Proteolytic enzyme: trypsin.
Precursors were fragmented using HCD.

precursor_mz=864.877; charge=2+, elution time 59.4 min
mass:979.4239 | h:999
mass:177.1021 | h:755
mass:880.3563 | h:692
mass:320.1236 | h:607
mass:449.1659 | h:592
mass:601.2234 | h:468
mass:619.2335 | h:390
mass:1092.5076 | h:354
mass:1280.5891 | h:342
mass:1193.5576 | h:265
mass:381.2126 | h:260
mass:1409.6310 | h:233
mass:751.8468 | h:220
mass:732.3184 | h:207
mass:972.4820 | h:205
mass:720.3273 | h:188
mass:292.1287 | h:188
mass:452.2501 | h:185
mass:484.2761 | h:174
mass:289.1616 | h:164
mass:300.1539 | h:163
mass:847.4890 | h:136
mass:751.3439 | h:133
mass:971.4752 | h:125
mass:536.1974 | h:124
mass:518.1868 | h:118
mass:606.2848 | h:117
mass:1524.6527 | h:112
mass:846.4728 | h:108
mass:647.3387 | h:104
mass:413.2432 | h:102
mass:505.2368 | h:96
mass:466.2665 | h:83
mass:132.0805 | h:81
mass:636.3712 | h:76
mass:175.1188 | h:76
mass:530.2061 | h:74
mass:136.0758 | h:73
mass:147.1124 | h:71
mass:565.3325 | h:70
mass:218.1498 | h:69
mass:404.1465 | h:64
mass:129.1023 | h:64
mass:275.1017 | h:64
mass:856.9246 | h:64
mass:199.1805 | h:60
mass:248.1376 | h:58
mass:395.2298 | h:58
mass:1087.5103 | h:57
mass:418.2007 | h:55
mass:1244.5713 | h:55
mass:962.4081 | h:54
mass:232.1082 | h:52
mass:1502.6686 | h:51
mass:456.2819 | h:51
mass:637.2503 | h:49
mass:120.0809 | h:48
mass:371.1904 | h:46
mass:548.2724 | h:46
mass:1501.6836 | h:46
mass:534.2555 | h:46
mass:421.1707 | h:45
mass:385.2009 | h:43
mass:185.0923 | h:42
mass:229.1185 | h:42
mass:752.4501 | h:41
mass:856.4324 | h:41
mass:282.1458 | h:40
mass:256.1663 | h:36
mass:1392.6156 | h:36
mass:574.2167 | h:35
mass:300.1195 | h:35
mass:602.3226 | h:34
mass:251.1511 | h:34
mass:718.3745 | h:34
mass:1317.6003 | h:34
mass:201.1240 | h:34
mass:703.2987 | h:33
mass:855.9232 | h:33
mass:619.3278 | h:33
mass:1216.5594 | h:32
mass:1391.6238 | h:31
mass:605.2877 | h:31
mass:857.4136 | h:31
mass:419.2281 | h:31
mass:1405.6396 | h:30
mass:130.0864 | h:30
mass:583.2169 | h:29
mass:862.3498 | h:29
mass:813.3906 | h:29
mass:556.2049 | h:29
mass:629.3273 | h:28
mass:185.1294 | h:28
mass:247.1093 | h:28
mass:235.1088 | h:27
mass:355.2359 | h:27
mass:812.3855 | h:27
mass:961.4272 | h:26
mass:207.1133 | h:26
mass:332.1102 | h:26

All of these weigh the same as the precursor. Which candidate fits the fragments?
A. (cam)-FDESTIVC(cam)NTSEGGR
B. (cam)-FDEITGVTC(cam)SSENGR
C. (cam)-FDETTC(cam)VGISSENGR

Candidate A: (cam)-FDESTIVC(cam)NTSEGGR.

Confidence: probable
Assigned peaks:
979.4239	y9
177.1021	a1
880.3563	y8
320.1236	b2
449.1659	b3
619.2335	b5-H2O
1092.5076	y10
1280.5891	y12
1193.5576	y11
1409.6310	y13
732.3184	b6-H2O
720.3273	y7
292.1287	a2
289.1616	y3
536.1974	b4
518.1868	b4-H2O
606.2848	y6
1524.6527	y14
505.2368	y5
175.1188	y1
418.2007	y4
637.2503	b5
120.0809	imm. F
421.1707	a3
1392.6156	y13-NH3
703.2987	y7-NH3
1391.6238	y13-H2O
862.3498	y8-H2O
332.1102	int DES